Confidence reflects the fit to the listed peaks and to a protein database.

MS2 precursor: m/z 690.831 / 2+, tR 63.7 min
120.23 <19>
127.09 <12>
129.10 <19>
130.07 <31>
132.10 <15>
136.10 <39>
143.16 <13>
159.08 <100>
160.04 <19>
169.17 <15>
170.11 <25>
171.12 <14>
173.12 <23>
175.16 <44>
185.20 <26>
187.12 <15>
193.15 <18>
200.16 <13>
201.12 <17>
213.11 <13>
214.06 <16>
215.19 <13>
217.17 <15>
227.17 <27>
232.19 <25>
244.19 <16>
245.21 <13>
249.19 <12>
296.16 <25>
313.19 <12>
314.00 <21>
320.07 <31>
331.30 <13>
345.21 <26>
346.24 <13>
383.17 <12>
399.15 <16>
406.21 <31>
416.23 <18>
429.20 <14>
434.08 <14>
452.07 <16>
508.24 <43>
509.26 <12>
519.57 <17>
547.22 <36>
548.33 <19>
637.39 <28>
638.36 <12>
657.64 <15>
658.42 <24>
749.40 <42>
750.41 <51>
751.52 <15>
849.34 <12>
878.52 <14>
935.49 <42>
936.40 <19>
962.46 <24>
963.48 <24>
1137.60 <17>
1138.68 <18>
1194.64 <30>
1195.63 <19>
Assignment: WGSDGQLEYLGR
Confidence: high, 99%
Elemental formula: C61H89N17O20; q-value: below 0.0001; Protein: Linear gramicidin synthetase subunit D (mps2, Q3L891); Protein's organism: Mycolicibacterium smegmatis; Precursor neutral mass: 1379.647 Da
Ions assigned: 136.10 is imm(Y); 175.16 is y1; 214.06 is y2-H2O; 232.19 is y2; 244.19 is b2; 313.19 is b3-H2O; 331.30 is b3; 345.21 is y3; 508.24 is y4; 509.26 is y4 isotope; 637.39 is y5; 638.36 is y5 isotope; 750.41 is y6; 751.52 is y6 isotope; 878.52 is y7; 935.49 is y8; 936.40 is y8 isotope; 1137.60 is y10; 1194.64 is y11; 1195.63 is y11 isotope

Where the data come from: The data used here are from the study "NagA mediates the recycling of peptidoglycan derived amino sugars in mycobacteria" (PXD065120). Sample origin: Mycolicibacterium smegmatis. The peptides result from digestion with trypsin. Recorded on Orbitrap Fusion. Fragment tolerance: 0.5 m/z.